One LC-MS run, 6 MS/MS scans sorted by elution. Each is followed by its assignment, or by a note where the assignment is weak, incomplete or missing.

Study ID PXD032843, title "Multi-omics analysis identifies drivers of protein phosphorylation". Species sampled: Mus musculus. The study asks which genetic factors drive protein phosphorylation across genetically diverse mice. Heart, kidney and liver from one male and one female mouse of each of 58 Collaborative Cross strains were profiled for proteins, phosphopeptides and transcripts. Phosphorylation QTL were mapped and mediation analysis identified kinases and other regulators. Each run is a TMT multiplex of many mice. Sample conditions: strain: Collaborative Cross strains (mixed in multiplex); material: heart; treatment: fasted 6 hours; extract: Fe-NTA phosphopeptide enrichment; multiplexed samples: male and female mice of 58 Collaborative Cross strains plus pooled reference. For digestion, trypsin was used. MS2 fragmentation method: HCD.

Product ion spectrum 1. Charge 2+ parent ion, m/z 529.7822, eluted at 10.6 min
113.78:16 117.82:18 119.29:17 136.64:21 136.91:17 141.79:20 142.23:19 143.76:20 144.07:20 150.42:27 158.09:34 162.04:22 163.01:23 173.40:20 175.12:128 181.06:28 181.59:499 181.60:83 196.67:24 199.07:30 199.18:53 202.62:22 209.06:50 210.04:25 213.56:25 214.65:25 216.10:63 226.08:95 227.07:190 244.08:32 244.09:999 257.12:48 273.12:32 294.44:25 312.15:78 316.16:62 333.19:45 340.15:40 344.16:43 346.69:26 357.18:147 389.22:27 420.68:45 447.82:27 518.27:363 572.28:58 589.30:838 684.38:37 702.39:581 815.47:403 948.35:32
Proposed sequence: [Acetyl]-NSIIDLWR
Confidence in the match: unlikely, 30%
Other contenders: something unlisted (likely, 70%)
Interpreted peaks:
113.78 16 none
117.82 18 none
119.29 17 none
136.64 21 none
136.91 17 none
141.79 20 none
142.23 19 none
143.76 20 none
144.07 20 none
150.42 27 none
158.09 34 y1-NH3
162.04 22 none
163.01 23 none
173.40 20 none
175.12 128 y1
181.06 28 none
181.59 499 none
181.60 83 none
196.67 24 none
199.07 30 none
199.18 53 none
202.62 22 none
209.06 50 none
210.04 25 none
213.56 25 none
214.65 25 none
216.10 63 a2
226.08 95 b2-H2O
227.07 190 b2-NH3
244.08 32 none
244.09 999 b2
257.12 48 none
273.12 32 none
294.44 25 none
312.15 78 none
316.16 62 none
333.19 45 none
340.15 40 b3-NH3
344.16 43 none
346.69 26 none
357.18 147 b3
389.22 27 none
420.68 45 none
447.82 27 none
518.27 363 none
572.28 58 y4-NH3
589.30 838 y4
684.38 37 y5-H2O
702.39 581 y5
815.47 403 y6
948.35 32 none

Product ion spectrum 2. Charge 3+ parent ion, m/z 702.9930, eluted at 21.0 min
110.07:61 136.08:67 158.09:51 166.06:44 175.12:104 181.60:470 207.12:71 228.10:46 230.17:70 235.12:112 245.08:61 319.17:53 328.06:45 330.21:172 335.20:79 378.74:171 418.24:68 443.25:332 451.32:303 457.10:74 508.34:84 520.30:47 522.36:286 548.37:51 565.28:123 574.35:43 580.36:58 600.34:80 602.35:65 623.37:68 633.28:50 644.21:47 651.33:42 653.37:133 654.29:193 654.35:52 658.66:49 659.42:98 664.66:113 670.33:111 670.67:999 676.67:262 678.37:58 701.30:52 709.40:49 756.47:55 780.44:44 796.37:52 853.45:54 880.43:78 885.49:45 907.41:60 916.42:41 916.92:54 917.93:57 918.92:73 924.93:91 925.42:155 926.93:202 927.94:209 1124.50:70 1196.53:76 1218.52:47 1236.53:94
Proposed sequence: [TMTpro]-NTSASDEDERLS[Phospho]VGSR
Confidence in the match: probable, 90%
Mods: a TMTpro tag on the N-terminus and phosphorylation on S12
Cleavages seen: 7 of 15
Interpreted peaks:
110.07 61 none
136.08 67 none
158.09 51 y1-NH3
166.06 44 none
175.12 104 y1
181.60 470 none
207.12 71 none
228.10 46 none
230.17 70 none
235.12 112 none
245.08 61 none
319.17 53 y3
328.06 45 none
330.21 172 none
335.20 79 none
378.74 171 none
418.24 68 y4
443.25 332 y8-H3PO4^2
451.32 303 none
457.10 74 none
508.34 84 none
520.30 47 b2
522.36 286 none
548.37 51 none
565.28 123 y10-H3PO4^2
574.35 43 none
580.36 58 none
600.34 80 y6-H3PO4
602.35 65 none
623.37 68 none
633.28 50 none
644.21 47 none
651.33 42 none
653.37 133 none
654.29 193 none
654.35 52 none
658.66 49 none
659.42 98 none
664.66 113 none
670.33 111 parent-H3PO4^3
670.67 999 none
676.67 262 none
678.37 58 b4
701.30 52 none
709.40 49 none
756.47 55 none
780.44 44 none
796.37 52 b12-H3PO4^2
853.45 54 none
880.43 78 b6
885.49 45 y8-H3PO4
907.41 60 none
916.42 41 none
916.92 54 none
917.93 57 b15-H3PO4^2
918.92 73 none
924.93 91 none
925.42 155 none
926.93 202 none
927.94 209 none
1124.50 70 b8
1196.53 76 none
1218.52 47 none
1236.53 94 none

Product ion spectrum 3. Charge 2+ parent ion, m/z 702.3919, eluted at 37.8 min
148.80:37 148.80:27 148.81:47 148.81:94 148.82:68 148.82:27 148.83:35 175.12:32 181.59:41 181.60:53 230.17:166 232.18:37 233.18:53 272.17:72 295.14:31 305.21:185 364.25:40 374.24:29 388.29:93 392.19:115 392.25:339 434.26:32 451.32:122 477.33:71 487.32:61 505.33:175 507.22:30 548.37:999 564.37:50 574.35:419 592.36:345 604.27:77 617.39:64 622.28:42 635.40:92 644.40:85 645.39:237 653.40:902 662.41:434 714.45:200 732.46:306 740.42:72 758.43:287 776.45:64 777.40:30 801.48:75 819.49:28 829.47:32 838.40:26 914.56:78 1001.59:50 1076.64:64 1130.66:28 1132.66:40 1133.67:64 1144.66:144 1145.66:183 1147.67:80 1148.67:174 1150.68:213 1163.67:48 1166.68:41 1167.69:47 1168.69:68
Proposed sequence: [TMTpro]-SLSPS[Phospho]PK[TMTpro]
Confidence in the match: possible, 45%
Other contenders: [TMTpro]-SLSS[Phospho]PPK[TMTpro] (unlikely, 10%); [TMTpro]-SLS[Phospho]SPPK[TMTpro] (unlikely, 5%); something unlisted (possible, 40%)
Interpreted peaks for the leading candidate:
148.80 37 none
148.80 27 none
148.81 47 none
148.81 94 none
148.82 68 none
148.82 27 none
148.83 35 none
175.12 32 none
181.59 41 none
181.60 53 none
230.17 166 none
232.18 37 none
233.18 53 none
272.17 72 none
295.14 31 none
305.21 185 cleaved tag
364.25 40 a1
374.24 29 none
388.29 93 none
392.19 115 none
392.25 339 b1
434.26 32 none
451.32 122 y1
477.33 71 a2
487.32 61 b2-H2O
505.33 175 b2
507.22 30 none
548.37 999 y2
564.37 50 a3
574.35 419 b3-H2O
592.36 345 b3
604.27 77 none
617.39 64 y3-H3PO4
622.28 42 none
635.40 92 none
644.40 85 none
645.39 237 none
653.40 902 parent-H3PO4^2
662.41 434 none
714.45 200 y4-H3PO4
732.46 306 none
740.42 72 none
758.43 287 b5-H3PO4
776.45 64 none
777.40 30 none
801.48 75 y5-H3PO4
819.49 28 none
829.47 32 none
838.40 26 b5-H2O
914.56 78 y6-H3PO4
1001.59 50 none
1076.64 64 none
1130.66 28 none
1132.66 40 none
1133.67 64 none
1144.66 144 none
1145.66 183 none
1147.67 80 none
1148.67 174 none
1150.68 213 none
1163.67 48 none
1166.68 41 none
1167.69 47 none
1168.69 68 none

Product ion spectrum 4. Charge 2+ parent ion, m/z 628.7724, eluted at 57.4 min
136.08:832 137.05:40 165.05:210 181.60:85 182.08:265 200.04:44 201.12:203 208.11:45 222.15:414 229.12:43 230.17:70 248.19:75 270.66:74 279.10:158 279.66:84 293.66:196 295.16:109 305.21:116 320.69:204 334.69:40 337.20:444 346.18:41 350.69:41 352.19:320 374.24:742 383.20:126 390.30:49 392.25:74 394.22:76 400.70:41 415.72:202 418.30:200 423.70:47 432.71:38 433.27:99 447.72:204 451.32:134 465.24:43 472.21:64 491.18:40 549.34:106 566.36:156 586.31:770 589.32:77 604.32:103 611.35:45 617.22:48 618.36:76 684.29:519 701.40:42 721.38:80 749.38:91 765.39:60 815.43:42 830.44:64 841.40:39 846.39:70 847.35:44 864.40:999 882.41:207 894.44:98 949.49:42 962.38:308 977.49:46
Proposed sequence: no confident match

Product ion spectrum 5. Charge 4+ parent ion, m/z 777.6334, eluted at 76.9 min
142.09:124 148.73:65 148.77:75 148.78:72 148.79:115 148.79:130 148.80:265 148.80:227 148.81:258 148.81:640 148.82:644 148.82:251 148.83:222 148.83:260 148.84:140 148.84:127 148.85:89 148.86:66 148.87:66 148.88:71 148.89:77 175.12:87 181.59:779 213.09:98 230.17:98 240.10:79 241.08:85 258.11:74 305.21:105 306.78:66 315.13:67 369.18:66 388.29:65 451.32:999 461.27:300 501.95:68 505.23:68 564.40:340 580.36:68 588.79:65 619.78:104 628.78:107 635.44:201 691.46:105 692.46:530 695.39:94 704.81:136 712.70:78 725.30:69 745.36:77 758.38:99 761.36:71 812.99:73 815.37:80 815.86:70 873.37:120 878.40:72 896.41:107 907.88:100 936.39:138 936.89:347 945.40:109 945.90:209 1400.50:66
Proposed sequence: [TMTpro]-SS[Phospho]PHSFTQSTGEDSGLQEGVGALK[TMTpro]
Confidence in the match: likely, 70%
Other contenders: [TMTpro]-S[Phospho]SPHSFTQSTGEDSGLQEGVGALK[TMTpro] (unlikely, 15%); [TMTpro]-SSPHS[Phospho]FTQSTGEDSGLQEGVGALK[TMTpro] (unlikely, 5%)
The peaks do not settle the modification site.
Taxon: Mus musculus
Interpreted peaks for the leading candidate:
142.09 124 none
148.73 65 none
148.77 75 none
148.78 72 none
148.79 115 none
148.79 130 none
148.80 265 none
148.80 227 none
148.81 258 none
148.81 640 none
148.82 644 none
148.82 251 none
148.83 222 none
148.83 260 none
148.84 140 none
148.84 127 none
148.85 89 none
148.86 66 none
148.87 66 none
148.88 71 none
148.89 77 none
175.12 87 none
181.59 779 none
213.09 98 none
230.17 98 none
240.10 79 none
241.08 85 none
258.11 74 none
305.21 105 cleaved tag
306.78 66 none
315.13 67 QEG internal
369.18 66 none
388.29 65 none
451.32 999 y1
461.27 300 b2-H3PO4
501.95 68 none
505.23 68 b6-H2O^2
564.40 340 y2
580.36 68 none
588.79 65 none
619.78 104 b8-H2O^2
628.78 107 b8^2
635.44 201 y3
691.46 105 none
692.46 530 y4
695.39 94 none
704.81 136 none
712.70 78 none
725.30 69 none
745.36 77 none
758.38 99 none
761.36 71 none
812.99 73 none
815.37 80 none
815.86 70 b12^2
873.37 120 b13^2
878.40 72 none
896.41 107 b15-H3PO4^2
907.88 100 b14-H2O^2
936.39 138 b15-H2O^2
936.89 347 b15-NH3^2
945.40 109 b15^2
945.90 209 b15^2+i
1400.50 66 none

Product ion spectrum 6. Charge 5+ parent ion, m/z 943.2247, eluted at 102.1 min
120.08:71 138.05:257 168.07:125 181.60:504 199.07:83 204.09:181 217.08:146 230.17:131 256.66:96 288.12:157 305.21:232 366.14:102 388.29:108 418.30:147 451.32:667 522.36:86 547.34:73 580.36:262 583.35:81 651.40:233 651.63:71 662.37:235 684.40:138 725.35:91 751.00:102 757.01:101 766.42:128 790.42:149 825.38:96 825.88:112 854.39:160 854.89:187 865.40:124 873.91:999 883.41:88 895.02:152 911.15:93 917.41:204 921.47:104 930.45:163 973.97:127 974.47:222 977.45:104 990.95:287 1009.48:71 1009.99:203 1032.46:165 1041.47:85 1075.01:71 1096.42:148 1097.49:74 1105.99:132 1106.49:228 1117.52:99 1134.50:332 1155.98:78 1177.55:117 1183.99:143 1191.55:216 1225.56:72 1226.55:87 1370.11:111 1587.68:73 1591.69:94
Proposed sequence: not identified